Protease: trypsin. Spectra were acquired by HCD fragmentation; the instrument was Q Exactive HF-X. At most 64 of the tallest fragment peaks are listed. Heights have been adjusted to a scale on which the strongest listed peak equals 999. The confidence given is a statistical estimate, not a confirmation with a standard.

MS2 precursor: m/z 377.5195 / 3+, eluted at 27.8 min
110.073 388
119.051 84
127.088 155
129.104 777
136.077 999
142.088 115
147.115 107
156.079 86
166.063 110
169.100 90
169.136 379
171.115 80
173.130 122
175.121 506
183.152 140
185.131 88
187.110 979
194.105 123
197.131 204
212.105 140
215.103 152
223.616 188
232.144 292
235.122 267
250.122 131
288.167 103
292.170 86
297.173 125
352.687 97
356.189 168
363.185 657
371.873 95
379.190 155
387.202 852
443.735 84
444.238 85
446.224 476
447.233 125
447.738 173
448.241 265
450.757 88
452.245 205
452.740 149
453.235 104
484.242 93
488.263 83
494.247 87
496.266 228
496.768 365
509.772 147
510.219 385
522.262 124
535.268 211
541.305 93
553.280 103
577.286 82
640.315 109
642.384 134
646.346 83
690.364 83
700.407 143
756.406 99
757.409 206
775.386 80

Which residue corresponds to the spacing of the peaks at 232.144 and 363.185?
Gap of 131.041 observed, consistent with residue mass 131.040 for methionine (M).

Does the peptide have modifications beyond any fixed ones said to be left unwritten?
Yes - oxidation on M6.

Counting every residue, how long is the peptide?
9 amino acid residues.

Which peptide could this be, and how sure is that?
YKETVM[Oxidation]MGR
Confidence in the match: confident
Next best: none

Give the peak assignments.
immonium Y (136.077); y3 (363.185); y1 (175.121); y4-CH4SO (446.224); y4 (510.219); y2 (232.144); y8-CH4SO++ (452.245); prec-CH4SO+++ (356.189); b4 (522.262); y8++ (484.242); b2 (292.170); y6-CH4SO (646.346); y7-CH4SO (775.386)

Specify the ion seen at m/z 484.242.
m/z 484.242 represents y8++, namely the last 8 residues (KETVMMGR), charge 2+.

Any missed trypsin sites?
1, on the C-terminal side of K2.

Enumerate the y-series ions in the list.
y1, y2, y3, y4 and y8.